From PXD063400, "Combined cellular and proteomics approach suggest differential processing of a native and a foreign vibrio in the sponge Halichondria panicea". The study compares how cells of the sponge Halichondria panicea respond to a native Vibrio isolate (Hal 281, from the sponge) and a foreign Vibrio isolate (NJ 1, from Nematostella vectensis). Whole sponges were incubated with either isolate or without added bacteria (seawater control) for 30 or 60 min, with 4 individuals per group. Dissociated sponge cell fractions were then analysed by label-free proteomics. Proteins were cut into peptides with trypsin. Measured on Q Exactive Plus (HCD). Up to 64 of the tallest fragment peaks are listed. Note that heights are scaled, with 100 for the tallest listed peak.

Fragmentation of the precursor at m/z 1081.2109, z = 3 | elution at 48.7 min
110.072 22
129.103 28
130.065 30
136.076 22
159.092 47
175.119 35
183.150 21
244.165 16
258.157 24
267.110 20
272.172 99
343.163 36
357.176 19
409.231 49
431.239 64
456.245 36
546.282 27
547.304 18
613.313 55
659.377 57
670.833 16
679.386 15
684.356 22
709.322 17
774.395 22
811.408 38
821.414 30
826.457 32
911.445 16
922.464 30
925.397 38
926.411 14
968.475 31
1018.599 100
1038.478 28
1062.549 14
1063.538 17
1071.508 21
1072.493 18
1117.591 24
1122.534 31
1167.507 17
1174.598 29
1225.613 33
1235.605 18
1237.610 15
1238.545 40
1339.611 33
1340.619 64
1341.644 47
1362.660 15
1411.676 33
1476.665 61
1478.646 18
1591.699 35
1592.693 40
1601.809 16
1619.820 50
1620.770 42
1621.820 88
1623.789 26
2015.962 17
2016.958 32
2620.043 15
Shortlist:
- RTPPAGVFYQGWSATPIAN[Deamidated]GSLGHDIHHPR picked at isotope +1 - 0.85
Modifications: deamidation on N19; Monoisotopic mass: 3239.6013 Da; Intensity explained: 50%; Cleavages seen: 17 of 29
Explained peaks: 175.119: y1 | 272.172: y2 | 409.231: y3 | 546.282: y4 | 659.377: y5 | 774.395: y6 | 911.445: y7 | 968.475: y8 | 1225.613: y11 | 613.313: y11 2+ | 1340.619: y12 | 670.833: y12 2+ | 1411.676: y13 | 1621.820: y15 | 811.408: y15 2+ | 258.157: b2 | 679.386: b7 | 826.457: b8 | 1117.591: b10 | 1174.598: b11 | 1619.820: b15 | 2015.962: b19 | 1063.538: y9-H2O | 1601.809: b15-H2O | 1071.508: b21-H2O 2+ | 357.176: internal-SATP | 110.072: H immonium | 136.076: Y immonium | 159.092: W immonium | 2016.958: b19 13C